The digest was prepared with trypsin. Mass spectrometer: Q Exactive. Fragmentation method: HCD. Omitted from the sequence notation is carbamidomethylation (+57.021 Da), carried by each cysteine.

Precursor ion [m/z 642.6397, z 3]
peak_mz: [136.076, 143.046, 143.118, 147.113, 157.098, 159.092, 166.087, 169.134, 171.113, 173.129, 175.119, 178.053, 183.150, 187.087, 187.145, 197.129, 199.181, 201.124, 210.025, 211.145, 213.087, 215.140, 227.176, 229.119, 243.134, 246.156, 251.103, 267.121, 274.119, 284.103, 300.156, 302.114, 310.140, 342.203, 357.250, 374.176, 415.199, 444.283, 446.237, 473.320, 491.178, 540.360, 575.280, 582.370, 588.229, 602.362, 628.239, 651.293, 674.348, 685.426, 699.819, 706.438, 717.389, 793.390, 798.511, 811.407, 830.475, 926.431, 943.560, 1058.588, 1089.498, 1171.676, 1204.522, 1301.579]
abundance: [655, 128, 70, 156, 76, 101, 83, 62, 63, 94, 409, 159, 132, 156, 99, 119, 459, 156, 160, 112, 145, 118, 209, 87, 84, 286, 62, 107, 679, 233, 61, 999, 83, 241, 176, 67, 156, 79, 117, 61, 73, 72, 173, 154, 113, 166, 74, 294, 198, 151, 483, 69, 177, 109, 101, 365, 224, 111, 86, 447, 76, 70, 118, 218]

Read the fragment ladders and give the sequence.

From precursor m/z 642.6397 and charge 3+, the neutral mass comes to 1924.897 Da.

y ladder, read from the C-terminal end, beginning with water plus a proton (19.018):
y1 175.119: +156.101 = R
y2 246.156: +71.037 = A
y4 446.237: +200.081 = perhaps A + E (order unknown)
y5 575.280: +129.043 = E
y6 674.348: +99.068 = V
y7 811.407: +137.059 = H
y8 926.431: +115.024 = D
y9 1089.498: +163.067 = Y
y10 1204.522: +115.024 = D
y11 1301.579: +97.057 = P
From the final y ion to the full peptide (MH+): 624.33 = an open gap

b ladder, starting at 1.007 for a proton, read from the N-terminus:
b2 302.114: +301.107 = perhaps D + W (order unknown)
b3 415.199: +113.085 = L/I

The complement of y 1301.579 lies 210.13 from b 415.199: perhaps L/I + P (order unknown)

From these steps alone: {301.107}L{210.13}PDYDHVE{200.081}AR. Any L could be I.

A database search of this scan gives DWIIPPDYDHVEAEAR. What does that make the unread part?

301.107: DW, 301.106 by calculation
210.13: IP, 210.137 by calculation
200.081: AE, 200.080 by calculation
Total: 1924.896 Da calculated, 1924.897 Da from the precursor.

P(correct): 0.99
Ion assignments: {"y1+ +R": 175.119, "y2+ +A": 246.156, "y4+ +AE": 446.237, "y5+ +E": 575.280, "y6+ +V": 674.348, "y7+ +H": 811.407, "y8+ +D": 926.431, "y9+ +Y": 1089.498, "y10+ +D": 1204.522, "y11+ +P": 1301.579, "y11++": 651.293, "y12++ +P": 699.819, "b2+ +DW": 302.114, "b3+ +I": 415.199, "y7-H2O+": 793.390, "b2-H2O+": 284.103, "a2+": 274.119, "internal-IP-CO": 183.150, "internal-II-CO": 199.181, "internal-VE-CO": 201.124, "internal-IP": 211.145, "internal-PD": 213.087, "internal-II": 227.176, "internal-VE": 229.119, "internal-VEA": 300.156, "internal-PPD": 310.140, "internal-PDYD": 491.178, "internal-PPDYD": 588.229, "internal-PDYDH": 628.239, "imm(Y)": 136.076, "imm(W)": 159.092}